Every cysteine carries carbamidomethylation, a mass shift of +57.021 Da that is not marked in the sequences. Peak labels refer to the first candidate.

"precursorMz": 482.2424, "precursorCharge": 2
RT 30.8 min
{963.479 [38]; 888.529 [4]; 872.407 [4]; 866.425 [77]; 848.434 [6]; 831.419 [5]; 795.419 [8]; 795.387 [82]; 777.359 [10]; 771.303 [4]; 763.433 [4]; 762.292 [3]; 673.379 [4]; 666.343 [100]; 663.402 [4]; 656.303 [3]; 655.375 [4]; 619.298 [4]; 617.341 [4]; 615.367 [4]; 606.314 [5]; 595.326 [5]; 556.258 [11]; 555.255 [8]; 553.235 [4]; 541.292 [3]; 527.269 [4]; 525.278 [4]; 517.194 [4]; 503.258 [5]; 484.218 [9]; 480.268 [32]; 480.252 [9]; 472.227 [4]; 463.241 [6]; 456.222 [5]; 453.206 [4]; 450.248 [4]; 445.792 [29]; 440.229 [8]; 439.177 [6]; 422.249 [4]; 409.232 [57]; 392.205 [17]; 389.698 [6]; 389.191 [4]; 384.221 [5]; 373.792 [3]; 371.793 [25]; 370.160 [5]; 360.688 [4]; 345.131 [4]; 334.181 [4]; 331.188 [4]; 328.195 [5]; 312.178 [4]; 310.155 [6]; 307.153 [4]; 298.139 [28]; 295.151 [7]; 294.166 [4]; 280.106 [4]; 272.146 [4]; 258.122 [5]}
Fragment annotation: 258.122 -> internal WA | 294.166 -> y2-H2O | 295.151 -> y2-NH3 | 298.139 -> b3 | 312.178 -> y2 | 389.191 -> y6-H2O++ | 392.205 -> y3-NH3 | 409.232 -> y3 | 456.222 -> a4 | 463.241 -> y4-NH3 | 480.268 -> y4 | 484.218 -> b4 | 555.255 -> b5 | 666.343 -> y5 | 795.387 -> y6 | 866.425 -> y7 | 963.479 -> precursor
Matches:
  PAEWAPHR (0.99)
PTMs: none
Monoisotopic mass: 962.4722 Da
Cleavages seen: 6 of 7
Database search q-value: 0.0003
Protein match: Porphyromonas-type peptidyl-arginine deiminase (CCNA_00211, A0A0H3C5E1)
Taxon: Caulobacter vibrioides
Precursor neutral mass: 962.470 Da
Peptide ends: one end was not made by the enzyme
Stretches of unproven order: H7-R8

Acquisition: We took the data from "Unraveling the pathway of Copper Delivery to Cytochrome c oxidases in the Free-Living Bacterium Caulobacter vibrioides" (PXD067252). The sample analysed here came from Caulobacter vibrioides NA1000. The sample: strain: NA1000; material: whole cells. Digested with trypsin. Tandem mass spectra were obtained on timsTOF Pro.